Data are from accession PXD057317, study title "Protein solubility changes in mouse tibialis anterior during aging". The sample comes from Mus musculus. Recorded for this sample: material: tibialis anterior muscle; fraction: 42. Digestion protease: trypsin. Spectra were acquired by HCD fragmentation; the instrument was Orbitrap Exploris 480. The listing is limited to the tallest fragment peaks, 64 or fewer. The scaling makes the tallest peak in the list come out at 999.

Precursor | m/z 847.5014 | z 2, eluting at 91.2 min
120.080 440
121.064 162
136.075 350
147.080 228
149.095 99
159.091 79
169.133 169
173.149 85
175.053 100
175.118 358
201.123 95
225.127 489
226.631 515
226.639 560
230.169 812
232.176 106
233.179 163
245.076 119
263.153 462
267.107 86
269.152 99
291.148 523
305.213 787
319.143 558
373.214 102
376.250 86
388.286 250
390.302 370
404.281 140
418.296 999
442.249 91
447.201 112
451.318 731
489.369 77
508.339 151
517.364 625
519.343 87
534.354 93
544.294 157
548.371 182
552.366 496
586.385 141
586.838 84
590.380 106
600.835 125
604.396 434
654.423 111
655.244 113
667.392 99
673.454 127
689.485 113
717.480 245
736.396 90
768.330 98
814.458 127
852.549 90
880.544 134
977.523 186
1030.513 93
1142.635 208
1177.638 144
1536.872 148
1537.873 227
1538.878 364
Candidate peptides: {"[TMTpro]-LVSLYFDTK[TMTpro]": "99%"}
PTMs: a TMTpro tag on the N-terminus and a TMTpro tag on K9; Error: -3.8 ppm; Explained intensity: 44%; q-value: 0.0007; Protein match: 26S proteasome non-ATPase regulatory subunit 11 (Psmd11, Q8BG32); Protein positions: 133-141; Taxon: Mus musculus; Neutral mass: 1692.988 Da
Annotated peaks:
imm(F) 120.080
imm(Y) 136.075
intact tag 305.213
a(1) 390.302
b(1) 418.296
y(1) 451.318
a(2) 489.369
b(2) 517.364
y(2)-H2O 534.354
y(2) 552.366
b(3)-H2O 586.385
b(3) 604.396
y(3) 667.392
a(4) 689.485
b(4) 717.480
y(4) 814.458
a(5) 852.549
b(5) 880.544
y(5) 977.523
b(7) 1142.635
y(7) 1177.638